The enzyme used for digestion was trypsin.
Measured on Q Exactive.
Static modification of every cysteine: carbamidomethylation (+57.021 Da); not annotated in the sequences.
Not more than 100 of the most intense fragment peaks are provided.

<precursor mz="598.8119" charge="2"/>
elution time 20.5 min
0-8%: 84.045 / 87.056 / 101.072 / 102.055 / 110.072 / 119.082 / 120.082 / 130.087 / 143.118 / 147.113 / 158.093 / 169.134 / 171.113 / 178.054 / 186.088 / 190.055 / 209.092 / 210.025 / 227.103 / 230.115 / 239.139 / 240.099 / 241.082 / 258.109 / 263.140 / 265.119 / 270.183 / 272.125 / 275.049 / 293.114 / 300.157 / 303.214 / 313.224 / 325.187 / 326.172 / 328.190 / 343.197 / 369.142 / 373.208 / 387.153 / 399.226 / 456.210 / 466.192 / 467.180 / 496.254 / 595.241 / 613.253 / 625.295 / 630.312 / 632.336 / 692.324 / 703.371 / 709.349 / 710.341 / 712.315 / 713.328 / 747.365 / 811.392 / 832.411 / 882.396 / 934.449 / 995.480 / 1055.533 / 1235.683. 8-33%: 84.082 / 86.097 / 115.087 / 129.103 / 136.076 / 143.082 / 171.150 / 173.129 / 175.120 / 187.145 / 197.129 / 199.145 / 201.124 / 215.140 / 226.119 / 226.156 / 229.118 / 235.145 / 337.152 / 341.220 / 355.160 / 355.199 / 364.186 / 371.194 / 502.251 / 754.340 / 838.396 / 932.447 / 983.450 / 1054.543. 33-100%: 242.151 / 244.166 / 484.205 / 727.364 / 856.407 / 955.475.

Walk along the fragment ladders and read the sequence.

The precursor, m/z 598.8119 with charge state 2+, has neutral mass 1195.609 Da.

y series from the C-terminal end, starting value H2O + H+ (19.018):
y1 147.113: +128.095 = K
y2 244.166: +97.053 = P
y3 373.208: +129.042 = E
y4 502.251: +129.043 = E
y5 630.312: +128.061 = Q
y6 727.364: +97.052 = P
y7 856.407: +129.043 = E
y8 955.475: +99.068 = V
y9 1054.543: +99.068 = V
Taking the last y ion from MH+ leaves 142.07 = a gap consistent with A + A

b-ion ladder, read starting at the N-terminus, from a single proton (1.007):
b2 143.082: +142.075 = a gap consistent with A + A
b3 242.151: +99.069 = V
b4 341.220: +99.069 = V

So far the sequence reads <gap 142.075>VVEPQEEPK, with masses in place of the unread parts.

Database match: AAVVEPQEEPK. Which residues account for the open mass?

142.075 Da is AA, whose residues add up to 142.074.
Whole peptide: calculated 1195.608 Da, measured 1195.609.

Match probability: 99%
Assignments:
* 84.045 = Imm-E-H2O
* 84.082 = Imm-K-NH3
* 101.072 = Imm-Q
* 102.055 = Imm-E
* 115.087 = a2
* 129.103 = y1-H2O
* 130.087 = y1-NH3
* 143.082 = b2
* 143.118 = internal AV-CO
* 147.113 = y1
* 171.113 = internal AV
* 171.150 = internal VV-CO
* 199.145 = internal VV
* 201.124 = internal VE-CO
* 209.092 = internal EP-H2O
* 226.119 = internal PQ
* 226.156 = y2-H2O
* 227.103 = internal EP
* 229.118 = internal VE
* 230.115 = internal QE-CO
* 240.099 = internal QE-H2O
* 242.151 = b3
* 244.166 = y2
* 258.109 = internal QE
* 270.183 = internal AVV
* 313.224 = a4
* 326.172 = internal VEP
* 328.190 = internal VVE
* 337.152 = internal EPQ-H2O
* 341.220 = b4
* 355.160 = internal EPQ
* 355.199 = y3-H2O
* 364.186 = y6++
* 369.142 = internal QEE-H2O
* 373.208 = y3
* 387.153 = internal QEE
* 399.226 = internal AVVE
* 484.205 = internal EPQE
* 502.251 = y4
* 630.312 = y5
* 709.349 = y6-H2O
* 710.341 = y6-NH3
* 727.364 = y6
* 838.396 = y7-H2O
* 856.407 = y7
* 955.475 = y8
* 1054.543 = y9